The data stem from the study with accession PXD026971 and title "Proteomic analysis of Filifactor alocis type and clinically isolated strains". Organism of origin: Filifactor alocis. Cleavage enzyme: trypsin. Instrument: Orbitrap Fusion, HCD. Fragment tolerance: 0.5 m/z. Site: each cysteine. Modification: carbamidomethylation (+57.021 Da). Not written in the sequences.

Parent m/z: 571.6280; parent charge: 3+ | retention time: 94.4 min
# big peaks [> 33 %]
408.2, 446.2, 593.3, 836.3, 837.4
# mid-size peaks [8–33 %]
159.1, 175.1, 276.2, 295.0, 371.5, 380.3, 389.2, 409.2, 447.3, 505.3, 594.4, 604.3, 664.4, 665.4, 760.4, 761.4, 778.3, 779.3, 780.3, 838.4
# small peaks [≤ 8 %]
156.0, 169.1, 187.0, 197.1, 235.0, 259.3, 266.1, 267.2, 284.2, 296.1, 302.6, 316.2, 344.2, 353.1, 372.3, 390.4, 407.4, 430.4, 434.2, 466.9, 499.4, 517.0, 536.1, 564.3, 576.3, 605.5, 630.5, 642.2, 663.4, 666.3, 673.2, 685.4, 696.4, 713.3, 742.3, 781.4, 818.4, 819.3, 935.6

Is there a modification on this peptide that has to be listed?
Yes - oxidation on M1.

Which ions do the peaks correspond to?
[(836.3, "y8"), (446.2, "y4"), (408.2, "b3"), (593.3, "y5"), (837.4, "y8 isotope"), (779.3, "y7"), (664.4, "y6"), (295.0, "b2"), (594.4, "y5 isotope"), (447.3, "y4 isotope"), (778.3, "b7"), (409.2, "b3 isotope"), (760.4, "b7-18"), (604.3, "b5"), (780.3, "y7 isotope"), (505.3, "b4"), (389.2, "y3"), (761.4, "b7-18 isotope"), (175.1, "y1"), (276.2, "y2"), (818.4, "y8-18"), (267.2, "a2"), (605.5, "b5 isotope")]

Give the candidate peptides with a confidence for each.
- M[+15.9949]FIPVSSVGDAFGLTR | 99%

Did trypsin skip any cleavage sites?
There are none.